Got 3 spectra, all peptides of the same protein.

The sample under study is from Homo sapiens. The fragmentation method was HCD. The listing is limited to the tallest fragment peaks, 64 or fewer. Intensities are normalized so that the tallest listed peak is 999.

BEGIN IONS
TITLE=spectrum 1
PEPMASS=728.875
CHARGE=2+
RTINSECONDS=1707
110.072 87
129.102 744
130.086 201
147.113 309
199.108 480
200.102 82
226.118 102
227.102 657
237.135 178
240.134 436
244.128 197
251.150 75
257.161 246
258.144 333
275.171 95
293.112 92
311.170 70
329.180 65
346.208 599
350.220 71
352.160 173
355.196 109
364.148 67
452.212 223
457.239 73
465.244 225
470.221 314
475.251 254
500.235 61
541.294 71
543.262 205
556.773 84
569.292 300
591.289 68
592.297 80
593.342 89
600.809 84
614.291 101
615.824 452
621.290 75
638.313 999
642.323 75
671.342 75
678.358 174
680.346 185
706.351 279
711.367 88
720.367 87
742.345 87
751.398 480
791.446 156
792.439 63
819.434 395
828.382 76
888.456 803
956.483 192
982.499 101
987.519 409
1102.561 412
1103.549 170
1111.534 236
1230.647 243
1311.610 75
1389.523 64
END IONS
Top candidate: PEKDVHIYEAQK
Match confidence: 0.99
Matched peaks:
y1	147.113
y2	275.171
y3	346.208
y4	475.251
y5	638.313
y6	751.398
y7	888.456
y8	987.519
y9	1102.561
y10	1230.647
y10(2+)	615.824
y11(2+)	680.346
b2	227.102
b3	355.196
b4	470.221
b5	569.292
b6	706.351
b7	819.434
b8	982.499
b9	1111.534
y1-H2O	129.102
y1-NH3	130.086
y2-H2O	257.161
y2-NH3	258.144
y3-NH3	329.180
y4-H2O	457.239
y5-NH3	621.290
y9-NH3(2+)	543.262
y11-H2O(2+)	671.342
b4-H2O	452.212
a2	199.108
a5	541.294
a6	678.358
prec-NH3(2+)	720.367
int. AQ	200.102
int. VH	237.135
int. KD	244.128
int. HI	251.150
int. YE	293.112
int. VHI	350.220
int. DVH	352.160
int. YEA	364.148
int. DVHI	465.244
H immonium	110.072

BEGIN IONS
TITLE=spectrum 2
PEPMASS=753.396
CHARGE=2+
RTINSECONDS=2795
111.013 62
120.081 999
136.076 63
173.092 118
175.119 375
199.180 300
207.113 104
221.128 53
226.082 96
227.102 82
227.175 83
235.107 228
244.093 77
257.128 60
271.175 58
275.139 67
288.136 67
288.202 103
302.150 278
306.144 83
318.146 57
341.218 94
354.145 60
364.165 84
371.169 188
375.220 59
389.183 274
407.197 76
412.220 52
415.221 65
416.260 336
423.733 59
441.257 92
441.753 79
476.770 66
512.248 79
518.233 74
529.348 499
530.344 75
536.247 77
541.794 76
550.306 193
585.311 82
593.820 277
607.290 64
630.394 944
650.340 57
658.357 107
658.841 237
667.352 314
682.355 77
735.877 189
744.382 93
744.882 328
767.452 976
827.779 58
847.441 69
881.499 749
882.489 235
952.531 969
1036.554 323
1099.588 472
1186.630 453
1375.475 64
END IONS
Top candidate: ATFSFANHTIQIR
Match confidence: 0.99
Matched peaks:
y1	175.119
y2	288.202
y3	416.260
y4	529.348
y5	630.394
y6	767.452
y7	881.499
y7(2+)	441.257
y8	952.531
y8(2+)	476.770
y9	1099.588
y9(2+)	550.306
y10	1186.630
y10(2+)	593.820
y11(2+)	667.352
b2	173.092
b4	407.197
y2-NH3	271.175
y6-H2O(2+)	375.220
y9-NH3(2+)	541.794
y10-NH3(2+)	585.311
y11-H2O(2+)	658.357
y11-NH3(2+)	658.841
b3-H2O	302.150
b4-H2O	389.183
b5-H2O	536.247
b6-H2O	607.290
prec-H2O(2+)	744.382
prec-NH3(2+)	744.882
int. FS-CO	207.113
int. FS	235.107
int. SFA-H2O	288.136
int. SFA	306.144
F immonium	120.081

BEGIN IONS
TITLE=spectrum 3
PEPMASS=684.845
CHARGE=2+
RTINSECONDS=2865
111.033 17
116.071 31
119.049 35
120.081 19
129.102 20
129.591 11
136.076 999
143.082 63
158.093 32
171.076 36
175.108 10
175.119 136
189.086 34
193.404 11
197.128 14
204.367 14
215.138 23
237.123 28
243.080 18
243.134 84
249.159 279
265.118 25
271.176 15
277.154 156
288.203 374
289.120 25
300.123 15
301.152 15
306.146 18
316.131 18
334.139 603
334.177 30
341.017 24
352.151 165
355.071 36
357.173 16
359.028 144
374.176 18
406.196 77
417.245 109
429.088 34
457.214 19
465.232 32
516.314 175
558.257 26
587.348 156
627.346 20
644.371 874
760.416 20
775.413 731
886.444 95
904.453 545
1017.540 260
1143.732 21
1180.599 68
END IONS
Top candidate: STYLEMGAVELR
Match confidence: 0.99
Matched peaks:
y1	175.119
y2	288.203
y3	417.245
y4	516.314
y5	587.348
y6	644.371
y7	775.413
y8	904.453
y9	1017.540
y10	1180.599
b2	189.086
b3	352.151
b4	465.232
y1-NH3	158.093
y2-NH3	271.176
y6-NH3	627.346
y8-H2O	886.444
b2-H2O	171.076
b3-H2O	334.139
int. LE-CO	215.138
int. TY-CO	237.123
int. LE	243.134
int. YL-CO	249.159
int. TY	265.118
int. YL	277.154
int. LEM	374.176
int. YLE	406.196
Y immonium	136.076

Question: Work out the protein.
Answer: Protein N-lysine methyltransferase METTL21A (METTL21A, Q8WXB1).

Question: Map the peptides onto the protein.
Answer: ATFSFANHTIQIR (22-34), STYLEMGAVELR (54-65), PEKDVHIYEAQK (200-211).

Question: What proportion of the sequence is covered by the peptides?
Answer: Coverage: 37 of 218 residues, 17%.